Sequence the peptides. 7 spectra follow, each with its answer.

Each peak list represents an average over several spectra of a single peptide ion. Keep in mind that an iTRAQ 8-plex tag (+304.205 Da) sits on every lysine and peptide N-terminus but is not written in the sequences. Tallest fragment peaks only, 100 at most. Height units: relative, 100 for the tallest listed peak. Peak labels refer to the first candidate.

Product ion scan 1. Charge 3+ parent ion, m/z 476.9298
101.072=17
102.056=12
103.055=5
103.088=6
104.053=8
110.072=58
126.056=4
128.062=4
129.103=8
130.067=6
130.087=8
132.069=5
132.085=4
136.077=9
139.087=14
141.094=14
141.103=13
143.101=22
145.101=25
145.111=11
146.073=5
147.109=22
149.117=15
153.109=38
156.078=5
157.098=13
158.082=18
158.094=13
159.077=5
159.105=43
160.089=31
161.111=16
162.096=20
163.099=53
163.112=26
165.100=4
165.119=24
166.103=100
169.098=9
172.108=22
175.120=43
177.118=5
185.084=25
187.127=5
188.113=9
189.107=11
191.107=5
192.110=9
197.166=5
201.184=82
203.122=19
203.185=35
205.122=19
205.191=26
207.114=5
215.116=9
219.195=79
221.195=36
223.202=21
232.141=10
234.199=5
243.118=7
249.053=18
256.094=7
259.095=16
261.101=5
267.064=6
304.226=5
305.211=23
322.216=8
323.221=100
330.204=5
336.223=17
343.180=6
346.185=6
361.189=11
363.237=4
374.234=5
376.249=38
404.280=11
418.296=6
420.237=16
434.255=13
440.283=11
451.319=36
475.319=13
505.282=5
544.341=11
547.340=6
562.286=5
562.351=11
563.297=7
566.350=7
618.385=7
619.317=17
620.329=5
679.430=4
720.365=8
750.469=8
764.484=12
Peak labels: y1 175.120; y2 232.141; y5 505.282; y7 619.317; y8 720.365; b1 376.249; b2 475.319; b3 562.351; y1-NH3 158.094; y2-NH3 215.116; b3-H2O 544.341; cleaved tag 305.211; y7 isotope 620.329
Hits: {"AVSFTGGTATGR": "high, 90%"}
Share of listed intensity explained: 12%

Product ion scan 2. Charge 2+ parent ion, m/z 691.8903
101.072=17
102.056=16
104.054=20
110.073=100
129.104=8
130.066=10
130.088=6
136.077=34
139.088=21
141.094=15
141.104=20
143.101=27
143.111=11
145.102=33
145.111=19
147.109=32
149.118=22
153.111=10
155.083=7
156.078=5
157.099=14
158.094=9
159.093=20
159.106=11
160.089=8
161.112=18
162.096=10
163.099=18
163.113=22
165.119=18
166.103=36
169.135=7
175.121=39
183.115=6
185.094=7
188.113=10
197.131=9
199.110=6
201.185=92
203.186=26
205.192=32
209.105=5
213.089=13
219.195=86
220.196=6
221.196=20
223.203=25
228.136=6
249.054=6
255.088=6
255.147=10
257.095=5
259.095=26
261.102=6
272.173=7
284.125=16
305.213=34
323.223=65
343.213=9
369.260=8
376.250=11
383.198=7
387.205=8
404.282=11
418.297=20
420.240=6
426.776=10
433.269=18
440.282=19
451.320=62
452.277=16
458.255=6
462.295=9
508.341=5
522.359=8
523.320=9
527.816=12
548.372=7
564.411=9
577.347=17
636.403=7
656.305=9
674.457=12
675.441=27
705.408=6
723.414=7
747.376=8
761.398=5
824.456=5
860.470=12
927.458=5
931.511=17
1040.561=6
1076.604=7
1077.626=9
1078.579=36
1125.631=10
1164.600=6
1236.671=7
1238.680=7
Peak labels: y1 175.121; y2 272.173; y3 343.213; y7 747.376; y8 860.470; y9 931.511; b1 452.277; b2 523.320; b3 636.403; b7 1040.561; y1-NH3 158.094; y2-NH3 255.147; imm. E 102.056; cleaved tag 305.213
Hits: {"FALGFAEAPR": "high, 90%"}
Share of listed intensity explained: 12%

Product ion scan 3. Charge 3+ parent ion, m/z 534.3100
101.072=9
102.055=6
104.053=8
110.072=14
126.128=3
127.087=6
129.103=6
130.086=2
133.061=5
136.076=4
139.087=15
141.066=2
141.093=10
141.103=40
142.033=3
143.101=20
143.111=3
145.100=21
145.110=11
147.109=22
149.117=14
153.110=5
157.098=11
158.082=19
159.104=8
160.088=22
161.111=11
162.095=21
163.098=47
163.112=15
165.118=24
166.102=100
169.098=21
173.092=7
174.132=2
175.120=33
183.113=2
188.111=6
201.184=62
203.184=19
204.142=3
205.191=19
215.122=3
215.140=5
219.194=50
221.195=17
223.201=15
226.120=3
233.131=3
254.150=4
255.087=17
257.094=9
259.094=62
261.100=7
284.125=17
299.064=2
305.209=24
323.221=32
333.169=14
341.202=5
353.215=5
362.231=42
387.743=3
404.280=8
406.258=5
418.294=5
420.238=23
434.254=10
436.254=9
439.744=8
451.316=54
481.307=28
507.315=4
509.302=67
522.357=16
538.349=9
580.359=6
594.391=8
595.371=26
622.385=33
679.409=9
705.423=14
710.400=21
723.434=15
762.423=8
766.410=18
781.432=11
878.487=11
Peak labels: y1 451.316; y2 538.349; y3 595.371; y4 710.400; y5 781.432; y6 878.487; y6 2+ 439.744; b1 362.231; b2 509.302; b3 622.385; b4 723.434; b4-H2O 705.423; a2 481.307; a3 594.391; PAD internal 284.125; cleaved tag 305.209
Hits: {"GFITPADGSK": "very high, 99%"}
Share of listed intensity explained: 27%

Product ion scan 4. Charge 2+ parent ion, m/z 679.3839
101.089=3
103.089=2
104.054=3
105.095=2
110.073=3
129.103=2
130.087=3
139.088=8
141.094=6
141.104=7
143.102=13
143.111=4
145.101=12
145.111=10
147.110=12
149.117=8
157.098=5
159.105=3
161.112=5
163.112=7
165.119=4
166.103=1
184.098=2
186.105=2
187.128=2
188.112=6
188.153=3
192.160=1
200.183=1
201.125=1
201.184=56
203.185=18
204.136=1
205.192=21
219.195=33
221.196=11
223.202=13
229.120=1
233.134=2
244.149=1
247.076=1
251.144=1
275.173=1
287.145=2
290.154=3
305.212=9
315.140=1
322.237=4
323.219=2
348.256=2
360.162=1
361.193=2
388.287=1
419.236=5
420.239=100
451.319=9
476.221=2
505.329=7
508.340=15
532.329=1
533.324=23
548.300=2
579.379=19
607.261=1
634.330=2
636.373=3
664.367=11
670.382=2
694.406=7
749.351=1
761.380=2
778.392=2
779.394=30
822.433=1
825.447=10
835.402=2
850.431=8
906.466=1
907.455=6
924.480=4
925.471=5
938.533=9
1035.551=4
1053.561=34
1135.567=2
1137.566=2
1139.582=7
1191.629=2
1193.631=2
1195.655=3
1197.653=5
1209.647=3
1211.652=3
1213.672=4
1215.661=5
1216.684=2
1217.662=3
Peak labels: y1 451.319; y2 508.340; y3 579.379; y4 694.406; y5 825.447; y6 938.533; b1 420.239; b2 533.324; b3 664.367; b4 779.394; b5 850.431; b6 907.455; b4-H2O 761.380; a2 505.329; a3 636.373; a5 822.433; p-H2O 2+ 670.382; IMD internal 360.162; imm. M 104.054; cleaved tag 305.212
Hits: {"DIMDAGK": "very high, 99%"}
Share of listed intensity explained: 40%

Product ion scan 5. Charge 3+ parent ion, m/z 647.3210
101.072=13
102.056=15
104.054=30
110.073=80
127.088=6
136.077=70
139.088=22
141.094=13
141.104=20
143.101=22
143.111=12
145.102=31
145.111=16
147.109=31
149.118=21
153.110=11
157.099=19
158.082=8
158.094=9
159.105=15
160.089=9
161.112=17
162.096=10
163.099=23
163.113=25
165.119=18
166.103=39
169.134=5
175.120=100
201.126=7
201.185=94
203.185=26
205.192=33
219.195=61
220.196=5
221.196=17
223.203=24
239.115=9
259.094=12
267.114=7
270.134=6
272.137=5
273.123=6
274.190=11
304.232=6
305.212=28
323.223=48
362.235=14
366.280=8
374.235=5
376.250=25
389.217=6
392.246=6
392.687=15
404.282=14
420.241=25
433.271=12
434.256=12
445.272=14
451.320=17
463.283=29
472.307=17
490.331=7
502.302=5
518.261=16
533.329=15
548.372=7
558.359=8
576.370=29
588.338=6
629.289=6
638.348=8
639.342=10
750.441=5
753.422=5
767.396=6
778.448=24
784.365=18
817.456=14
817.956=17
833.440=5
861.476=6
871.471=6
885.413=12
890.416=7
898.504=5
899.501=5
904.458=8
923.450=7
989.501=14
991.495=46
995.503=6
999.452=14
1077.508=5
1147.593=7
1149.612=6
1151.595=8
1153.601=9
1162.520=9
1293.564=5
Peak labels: y1 175.120; y3 389.217; y4 518.261; y6 784.365; y6 2+ 392.687; y7 885.413; y8 999.452; y9 1162.520; y10 1293.564; b1 376.250; b2 463.283; b3 576.370; b5 778.448; y1-NH3 158.094; y2-H2O 272.137; y2-NH3 273.123; y5-H2O 629.289; b2-H2O 445.272; b3-H2O 558.359; a3 548.372; imm. E 102.056; imm. M 104.054; imm. H 110.073; imm. Y 136.077; cleaved tag 305.212
Hits: {"ASLAMYNTHEEVDR": "very high, 99%"}
Share of listed intensity explained: 33%

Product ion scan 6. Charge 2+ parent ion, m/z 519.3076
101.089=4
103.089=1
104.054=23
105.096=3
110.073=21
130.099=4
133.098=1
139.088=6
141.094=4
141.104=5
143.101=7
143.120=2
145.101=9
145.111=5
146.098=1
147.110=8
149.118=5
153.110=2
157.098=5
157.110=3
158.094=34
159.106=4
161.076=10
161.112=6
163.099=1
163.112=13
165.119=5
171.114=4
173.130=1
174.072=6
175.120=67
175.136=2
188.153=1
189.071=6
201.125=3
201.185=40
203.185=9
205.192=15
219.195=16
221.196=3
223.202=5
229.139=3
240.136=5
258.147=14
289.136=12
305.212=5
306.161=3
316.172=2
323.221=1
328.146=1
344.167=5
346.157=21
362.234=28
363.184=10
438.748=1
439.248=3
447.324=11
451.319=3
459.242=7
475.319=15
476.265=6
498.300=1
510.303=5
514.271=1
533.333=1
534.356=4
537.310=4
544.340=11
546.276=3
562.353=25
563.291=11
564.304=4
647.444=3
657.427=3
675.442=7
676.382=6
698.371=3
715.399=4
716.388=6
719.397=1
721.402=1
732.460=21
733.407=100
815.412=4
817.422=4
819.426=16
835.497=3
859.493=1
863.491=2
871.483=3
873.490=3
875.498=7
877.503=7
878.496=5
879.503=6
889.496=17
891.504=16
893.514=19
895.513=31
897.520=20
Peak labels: y1 175.120; y2 306.161; y3 363.184; y4 476.265; y5 563.291; y6 676.382; b1 362.234; b2 475.319; b3 562.353; b4 675.442; b5 732.460; b6 863.491; y1-H2O 157.110; y1-NH3 158.094; y2-NH3 289.136; y3-NH3 346.157; y4-NH3 459.242; y5-NH3 546.276; b3-H2O 544.340; b4-H2O 657.427; a2 447.324; a3 534.356; a4 647.444; a6 835.497; p-H2O 2+ 510.303; SLG-H2O internal 240.136; SLG internal 258.147; imm. M 104.054; cleaved tag 305.212
Hits: {"GLSLGMR": "very high, 99%"}
Share of listed intensity explained: 40%

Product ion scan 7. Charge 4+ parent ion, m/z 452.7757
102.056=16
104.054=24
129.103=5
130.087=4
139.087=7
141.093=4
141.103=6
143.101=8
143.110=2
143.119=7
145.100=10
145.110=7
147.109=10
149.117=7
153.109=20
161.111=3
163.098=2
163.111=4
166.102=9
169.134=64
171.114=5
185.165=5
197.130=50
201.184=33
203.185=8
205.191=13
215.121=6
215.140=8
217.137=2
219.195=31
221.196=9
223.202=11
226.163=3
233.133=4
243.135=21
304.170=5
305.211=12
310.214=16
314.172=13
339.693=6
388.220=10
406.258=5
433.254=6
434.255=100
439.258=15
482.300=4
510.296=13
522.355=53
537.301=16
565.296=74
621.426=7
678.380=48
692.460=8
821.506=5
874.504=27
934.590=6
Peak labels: y1 2+ 226.163; y2 522.355; y3 621.426; y4 692.460; y5 821.506; y6 934.590; b1 434.255; b2 565.296; b3 678.380; b5 874.504; a1 406.258; a2 537.301; AV-CO internal 143.119; PV-CO internal 169.134; AV internal 171.114; PV internal 197.130; LE-CO internal 215.140; LE internal 243.135; LPV internal 310.214; LEA internal 314.172; PVLE internal 439.258; PVLEA internal 510.296; imm. E 102.056; imm. M 104.054; cleaved tag 305.211
Hits: {"EMLPVLEAVAK": "very high, 99%"}
Share of listed intensity explained: 70%

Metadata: The sample was obtained from Escherichia coli. The experiment used HCD for fragmentation.